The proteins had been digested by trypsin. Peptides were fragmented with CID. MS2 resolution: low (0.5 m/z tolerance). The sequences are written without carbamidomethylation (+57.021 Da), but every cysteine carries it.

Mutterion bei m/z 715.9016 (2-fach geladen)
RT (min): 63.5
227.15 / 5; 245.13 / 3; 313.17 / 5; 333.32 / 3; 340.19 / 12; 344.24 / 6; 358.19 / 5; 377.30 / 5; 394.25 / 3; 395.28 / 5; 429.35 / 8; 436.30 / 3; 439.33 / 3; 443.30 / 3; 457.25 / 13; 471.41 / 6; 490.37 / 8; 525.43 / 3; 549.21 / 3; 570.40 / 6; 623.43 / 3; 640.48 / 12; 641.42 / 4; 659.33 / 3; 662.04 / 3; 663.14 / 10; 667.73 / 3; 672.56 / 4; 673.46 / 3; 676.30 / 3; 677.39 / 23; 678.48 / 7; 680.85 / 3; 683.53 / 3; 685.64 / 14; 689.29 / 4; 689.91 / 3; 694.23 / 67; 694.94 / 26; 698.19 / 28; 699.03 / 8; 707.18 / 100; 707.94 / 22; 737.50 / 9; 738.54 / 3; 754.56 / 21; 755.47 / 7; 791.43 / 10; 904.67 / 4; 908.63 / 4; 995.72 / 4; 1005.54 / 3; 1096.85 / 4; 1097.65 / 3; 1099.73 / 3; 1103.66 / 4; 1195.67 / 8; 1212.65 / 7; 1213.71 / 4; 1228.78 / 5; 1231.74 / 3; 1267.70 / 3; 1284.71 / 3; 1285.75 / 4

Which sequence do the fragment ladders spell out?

Neutral mass 1429.789 Da (precursor m/z 715.9016, 2+).

y ions: C-terminus first, starting mass water plus a proton (19.018):
y? 436.30: +417.28 = an unresolved gap
y? 677.39: +241.09 = a gap that may be K/Q + L/I (this step gives no order)
y? 791.43: +114.04 = N
y? 904.67: +113.24 = L/I
y? 1005.54: +100.87 = T
y? 1231.74: +226.20 = a gap that may be E + P, or L/I + L/I (this step gives no order)
From the last y ion up to MH+: 199.06 = a gap that may be A + K/Q (this step gives no order)

b series | from N-terminus | start H+ (1.007):
b2 313.17: +312.16 = perhaps R + R
b? 640.48: +327.31 = an unresolved gap
b? 754.56: +114.08 = N
b? 908.63: +154.07 = a gap that may be G + P (this step gives no order)
b? 995.72: +87.09 = S
b? 1096.85: +101.13 = T
b? 1284.71: +187.86 = a gap that may be G + M, or S + T (this step gives no order)
Remaining mass between the last b ion and MH+ - H2O: 128.08 = K/Q

The complement of y 1231.74 lies 113.11 from b 313.17: L/I
The complement of y 1005.54 lies 113.09 from b 313.17: L/I

Reading, N- to C-terminus: [199.06]LLTLN[154.07]ST[187.86](K/Q) (unresolved stretches are given as masses). Any L could be I.

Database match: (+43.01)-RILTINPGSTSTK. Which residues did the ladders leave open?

(+43.01)-R weighs 199.107, for the gap of 199.06.
PG weighs 154.074, for the gap of 154.07.
ST weighs 188.080, for the gap of 187.86.
The whole peptide comes to 1429.789 Da, against 1429.789 measured.

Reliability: 85%
Matched peaks: prec-H2O(2+) at 707.18 | y7 at 677.39 | b6 at 754.56 | b5 at 640.48 | y8 at 791.43 | b6-NH3 at 737.50 | b6 isotope at 755.47 | y7 isotope at 678.48 | b2 at 313.17 | b5 isotope at 641.42 | b9 at 995.72 | y9 at 904.67 | b8 at 908.63 | b10 at 1096.85 | b6-NH3 isotope at 738.54 | y10 at 1005.54 | b5-NH3 at 623.43 | y12 at 1231.74 | b12 at 1284.71 | y7-H2O at 659.33 | y4 at 436.30 | b12-NH3 at 1267.70